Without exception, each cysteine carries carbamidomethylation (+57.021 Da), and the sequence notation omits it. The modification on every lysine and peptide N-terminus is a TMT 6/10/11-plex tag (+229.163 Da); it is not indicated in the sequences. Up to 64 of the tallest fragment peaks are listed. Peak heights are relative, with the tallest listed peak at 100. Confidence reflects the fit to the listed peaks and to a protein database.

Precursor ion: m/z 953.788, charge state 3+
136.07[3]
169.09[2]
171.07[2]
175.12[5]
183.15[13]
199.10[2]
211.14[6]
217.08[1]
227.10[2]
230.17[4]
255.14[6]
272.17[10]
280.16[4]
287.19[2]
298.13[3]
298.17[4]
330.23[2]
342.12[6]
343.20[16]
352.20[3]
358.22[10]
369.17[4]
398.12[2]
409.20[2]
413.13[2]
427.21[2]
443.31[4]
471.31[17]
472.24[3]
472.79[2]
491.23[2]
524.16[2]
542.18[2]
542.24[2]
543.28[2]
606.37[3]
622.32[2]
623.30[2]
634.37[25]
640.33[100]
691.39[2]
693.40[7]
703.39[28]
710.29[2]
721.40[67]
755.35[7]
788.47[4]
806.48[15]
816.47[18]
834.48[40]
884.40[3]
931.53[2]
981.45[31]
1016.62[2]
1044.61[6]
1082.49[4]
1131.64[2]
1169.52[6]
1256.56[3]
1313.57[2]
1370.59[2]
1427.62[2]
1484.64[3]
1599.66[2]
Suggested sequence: GAIYSIPISEDGGGGSSTPEDPAEAPR (very strong, 99%)
Molecular formula: C119[13C]4H192N31[15N]O46
Theoretical neutral mass: 2858.3773 Da
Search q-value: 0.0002
Observed mass: 2858.342 Da
Peak assignments:
  175.12 y1
  272.17 y2
  343.20 y3
  472.24 y4
  543.28 y5
  640.33 y6
  755.35 y7
  884.40 y8
  981.45 y9
  491.23 y9^2
  1082.49 y10
  1169.52 y11
  1256.56 y12
  1313.57 y13
  1370.59 y14
  1427.62 y15
  1484.64 y16
  1599.66 y17
  287.19 b1
  358.22 b2
  471.31 b3
  634.37 b4
  721.40 b5
  834.48 b6
  931.53 b7
  1044.61 b8
  1131.64 b9
  255.14 y2-17
  622.32 y6-18
  623.30 y6-17
  703.39 b5-18
  816.47 b6-18
  330.23 a2
  443.31 a3
  606.37 a4
  693.40 a5
  806.48 a6
  1016.62 a8
  169.09 int(PA)
  183.15 int(IP-28)
  199.10 int(TP)
  211.14 int(IP)
  217.08 int(SE)
  227.10 int(PE)
  280.16 int(SIP-18)
  298.13 int(PAE)
  298.17 int(SIP)
  342.12 int(PED)
  369.17 int(PAEA)
  427.21 int(PISE)
  542.24 int(PISED)
  136.07 immonium Y
  230.17 whole tag

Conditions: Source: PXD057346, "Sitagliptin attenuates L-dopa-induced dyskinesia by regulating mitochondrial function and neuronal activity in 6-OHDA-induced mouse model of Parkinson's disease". Taxon: Mus musculus. Sample details: run type: fraction series; material: striatum; mixed conditions: vehicle + L-dopa and sitagliptin + L-dopa; fraction: fraction 07. The digestion used trypsin. The spectra come from Orbitrap Exploris 240, and fragmentation was by HCD.